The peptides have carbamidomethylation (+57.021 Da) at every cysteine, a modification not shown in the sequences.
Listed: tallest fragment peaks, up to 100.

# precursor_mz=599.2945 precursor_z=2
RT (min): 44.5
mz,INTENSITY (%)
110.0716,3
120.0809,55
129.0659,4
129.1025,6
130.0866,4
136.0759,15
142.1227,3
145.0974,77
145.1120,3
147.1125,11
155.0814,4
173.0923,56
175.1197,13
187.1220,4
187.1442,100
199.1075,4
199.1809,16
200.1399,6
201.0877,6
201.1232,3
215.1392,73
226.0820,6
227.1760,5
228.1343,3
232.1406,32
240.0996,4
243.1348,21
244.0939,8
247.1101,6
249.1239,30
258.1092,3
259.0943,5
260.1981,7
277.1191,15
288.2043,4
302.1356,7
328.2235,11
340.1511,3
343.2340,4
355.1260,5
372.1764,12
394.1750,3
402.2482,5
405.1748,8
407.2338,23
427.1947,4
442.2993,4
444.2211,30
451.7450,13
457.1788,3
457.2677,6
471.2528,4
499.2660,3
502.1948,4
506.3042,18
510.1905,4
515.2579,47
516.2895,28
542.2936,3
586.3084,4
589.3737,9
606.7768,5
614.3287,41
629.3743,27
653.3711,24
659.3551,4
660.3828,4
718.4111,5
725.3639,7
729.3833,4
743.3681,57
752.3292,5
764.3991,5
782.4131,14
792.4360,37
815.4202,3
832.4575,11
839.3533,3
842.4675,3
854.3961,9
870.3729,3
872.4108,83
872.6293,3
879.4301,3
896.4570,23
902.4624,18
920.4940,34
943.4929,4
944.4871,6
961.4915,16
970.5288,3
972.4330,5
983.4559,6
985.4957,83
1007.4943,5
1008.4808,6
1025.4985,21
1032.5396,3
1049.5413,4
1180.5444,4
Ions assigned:
147.1125 → y1
260.1981 → y2
407.2338 → y3
506.3042 → y4
653.3711 → y5
782.4131 → y6
896.4570 → y7
1025.4985 → y8
173.0923 → b2
302.1356 → b3
129.1025 → y1-H2O
130.0866 → y1-NH3
343.2340 → y3-CH4SO
589.3737 → y5-CH4SO
718.4111 → y6-CH4SO
764.3991 → y6-H2O
832.4575 → y7-CH4SO
879.4301 → y7-NH3
1007.4943 → y8-H2O
1008.4808 → y8-NH3
1032.5396 → y9-CH4SO
155.0814 → b2-H2O
145.0974 → a2
120.0809 → Imm-F
Proposed peptides:
#1 TAENEFVM[Oxidation]LK (prob. 99%)
Calculated monoisotopic mass: 1196.5747 Da | Error: -0.2 ppm | Explained intensity: 27% | Bond coverage: 8 of 9 | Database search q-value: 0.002 | Source protein: Keratin, type II cytoskeletal 5 (KRT5, P13647) | Precursor neutral mass: 1196.574 Da | Termini: one end was not made by the enzyme | Residues the ladder does not order: T1-A2

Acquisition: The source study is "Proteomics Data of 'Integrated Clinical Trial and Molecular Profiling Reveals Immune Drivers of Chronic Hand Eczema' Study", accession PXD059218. The origin of the sample is Homo sapiens. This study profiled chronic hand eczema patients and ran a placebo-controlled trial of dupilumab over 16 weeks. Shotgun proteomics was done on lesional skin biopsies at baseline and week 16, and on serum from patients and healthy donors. The sample: material: skin. The peptides result from digestion with trypsin. The peptide ions were fragmented by HCD; the mass spectrometer was Orbitrap Exploris 480.